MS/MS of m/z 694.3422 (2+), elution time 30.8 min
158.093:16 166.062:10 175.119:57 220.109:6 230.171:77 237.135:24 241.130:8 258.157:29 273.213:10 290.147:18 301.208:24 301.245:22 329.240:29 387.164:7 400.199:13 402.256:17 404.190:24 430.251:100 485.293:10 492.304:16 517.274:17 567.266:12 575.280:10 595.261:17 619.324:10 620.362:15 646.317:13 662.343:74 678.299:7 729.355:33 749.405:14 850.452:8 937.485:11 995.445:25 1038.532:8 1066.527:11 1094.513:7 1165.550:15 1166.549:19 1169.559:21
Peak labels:
- 175.119: y1
- 329.240: b1
- 492.304: b2
- 620.362: b3
- 749.405: b4
- 850.452: b5
- 937.485: b6
- 1066.527: b7
- 158.093: y1-NH3
- 258.157: y2-CH4SO
- 575.280: y5-CH4SO
- 995.445: y8-CH4SO
- 301.245: a1
- 1038.532: a7
- 662.343: prec-CH4SO²⁺
- 230.171: intact tag
Interpretation: [TMT6plex]-VYQETSEM[Oxidation]R (prob. 0.99)
Chemical formula: C55[13C]4H95N14[15N]O21S | Calculated monoisotopic mass: 1386.6652 Da | Precursor error: +3.3 ppm | Backbone bonds with an ion: 8 of 8 | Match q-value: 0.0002 | Measured neutral mass: 1386.670 Da

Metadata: Derived from Mus musculus. Triton X-100 insoluble spinal cord fraction, EasyPep trypsin/Lys-C digestion, TMT labelling, pooled, high-pH reversed-phase fractionation into 8 fractions, 135 min nanoLC gradient, Orbitrap Fusion Lumos, MS2 at 50k resolution. Experimental condition: material: spinal cord, Triton X-100 insoluble fraction; extract: 0.5% Triton X-100 insoluble fraction. The protein sample was treated with trypsin for digestion. Which instrument? Orbitrap Fusion Lumos.